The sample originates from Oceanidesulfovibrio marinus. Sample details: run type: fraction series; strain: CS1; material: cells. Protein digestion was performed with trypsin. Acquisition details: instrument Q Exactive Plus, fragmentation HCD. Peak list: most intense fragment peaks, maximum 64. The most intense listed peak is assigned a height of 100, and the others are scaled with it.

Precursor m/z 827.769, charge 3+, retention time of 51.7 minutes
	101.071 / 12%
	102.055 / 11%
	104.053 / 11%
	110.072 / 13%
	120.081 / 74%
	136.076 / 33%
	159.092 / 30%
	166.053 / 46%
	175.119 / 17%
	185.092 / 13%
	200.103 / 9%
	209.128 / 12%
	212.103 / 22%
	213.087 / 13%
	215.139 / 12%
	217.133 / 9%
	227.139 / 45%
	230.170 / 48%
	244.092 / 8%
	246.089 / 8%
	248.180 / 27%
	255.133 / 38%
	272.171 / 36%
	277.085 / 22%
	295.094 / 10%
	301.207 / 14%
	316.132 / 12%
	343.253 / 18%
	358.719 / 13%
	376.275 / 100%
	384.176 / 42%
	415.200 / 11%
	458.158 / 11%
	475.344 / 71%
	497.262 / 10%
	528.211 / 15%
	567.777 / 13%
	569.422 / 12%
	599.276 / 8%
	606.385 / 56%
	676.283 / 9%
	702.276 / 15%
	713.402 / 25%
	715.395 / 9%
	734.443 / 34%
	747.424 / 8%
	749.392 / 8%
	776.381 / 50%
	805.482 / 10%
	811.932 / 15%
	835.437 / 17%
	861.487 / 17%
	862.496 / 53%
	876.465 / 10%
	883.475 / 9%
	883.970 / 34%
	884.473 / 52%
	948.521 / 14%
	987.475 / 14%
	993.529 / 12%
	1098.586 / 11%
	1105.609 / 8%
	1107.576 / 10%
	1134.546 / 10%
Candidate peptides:
1) (tmt)-TVATLVAMDGGEDGTGLYVLNR - low
2) (tmt)-WAERVSVM(ox)RHGEIVEHGSR as its M+1 isotope - very low
The evidence is split between these peptides.
Fragment ions under the best match: 102.055 imm. E, 104.053 imm. M, 136.076 imm. Y, 175.119 y1, 230.170 cleaved tag, 1107.576 y10